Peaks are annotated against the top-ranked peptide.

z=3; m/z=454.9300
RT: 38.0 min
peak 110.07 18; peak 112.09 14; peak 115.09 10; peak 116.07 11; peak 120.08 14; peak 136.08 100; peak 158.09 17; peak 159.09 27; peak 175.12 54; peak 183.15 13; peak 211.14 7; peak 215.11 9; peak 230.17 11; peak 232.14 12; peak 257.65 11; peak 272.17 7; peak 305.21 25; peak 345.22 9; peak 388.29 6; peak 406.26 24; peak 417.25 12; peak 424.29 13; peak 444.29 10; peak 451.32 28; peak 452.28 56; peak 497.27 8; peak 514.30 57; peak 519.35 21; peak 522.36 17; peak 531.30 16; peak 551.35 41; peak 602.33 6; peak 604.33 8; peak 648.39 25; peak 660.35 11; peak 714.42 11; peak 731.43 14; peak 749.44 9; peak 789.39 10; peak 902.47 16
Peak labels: 112.09 is imm(R-NH3), 158.09 is y1-NH3, 159.09 is imm(W), 175.12 is y1, 215.11 is y2-NH3, 232.14 is y2, 305.21 is intact tag, 345.22 is y3, 531.30 is y4, 660.35 is y5, 789.39 is y6, 902.47 is y7
Best match: [TMTpro]-RLEEWLGR, probability 99%
Modifications: a TMTpro tag on the N-terminus; Mass error: -4.3 ppm; Intensity explained: 28%; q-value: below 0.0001; Protein match: Methionine--tRNA ligase, cytoplasmic (MARS1, P56192); Residues: 460-467; Species: Homo sapiens; Precursor neutral mass: 1361.768 Da

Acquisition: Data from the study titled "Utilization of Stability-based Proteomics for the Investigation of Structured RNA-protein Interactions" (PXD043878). Organism: Homo sapiens. Recorded for this sample: strain: LNCaP; material: nuclear lysate. Enzyme used for proteolysis: trypsin. Instrument: Orbitrap Exploris 480, HCD.